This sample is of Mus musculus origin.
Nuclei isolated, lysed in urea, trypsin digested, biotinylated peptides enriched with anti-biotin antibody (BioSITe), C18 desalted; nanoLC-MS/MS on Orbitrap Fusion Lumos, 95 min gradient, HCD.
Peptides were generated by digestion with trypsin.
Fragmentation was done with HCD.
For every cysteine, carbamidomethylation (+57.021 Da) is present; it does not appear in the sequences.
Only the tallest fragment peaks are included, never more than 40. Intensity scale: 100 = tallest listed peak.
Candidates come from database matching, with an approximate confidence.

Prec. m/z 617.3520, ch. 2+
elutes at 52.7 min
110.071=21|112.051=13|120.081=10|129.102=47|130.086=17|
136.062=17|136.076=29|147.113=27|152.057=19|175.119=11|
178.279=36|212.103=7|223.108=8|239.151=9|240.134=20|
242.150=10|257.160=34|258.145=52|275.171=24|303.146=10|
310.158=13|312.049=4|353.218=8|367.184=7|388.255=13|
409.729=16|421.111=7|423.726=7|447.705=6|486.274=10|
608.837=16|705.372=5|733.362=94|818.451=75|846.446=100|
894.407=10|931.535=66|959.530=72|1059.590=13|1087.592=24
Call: YRELGNIIQK
How sure: 99%
Mods: none; Elemental formula: C55H92N16O16; Monoisotopic mass: 1232.6877 Da; Precursor error: +1.4 ppm; Bonds covered: 4 of 9; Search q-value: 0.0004; Residues the ladder does not order: Y1-N6
Fragment assignments: y1-H2O+ at 129.10; y1-NH3+ at 130.09; Y immonium at 136.08; y1+ at 147.11; IQ internal at 242.15; y2-H2O+ at 257.16; y2-NH3+ at 258.15; y2+ at 275.17; b2-NH3+ at 303.15; b6++ at 367.18; y3+ at 388.26; b7++ at 423.73; parent-NH3++ at 608.84; a6+ at 705.37; b6+ at 733.36; a7+ at 818.45; b7+ at 846.45; a8+ at 931.54; b8+ at 959.53; a9+ at 1059.59; b9+ at 1087.59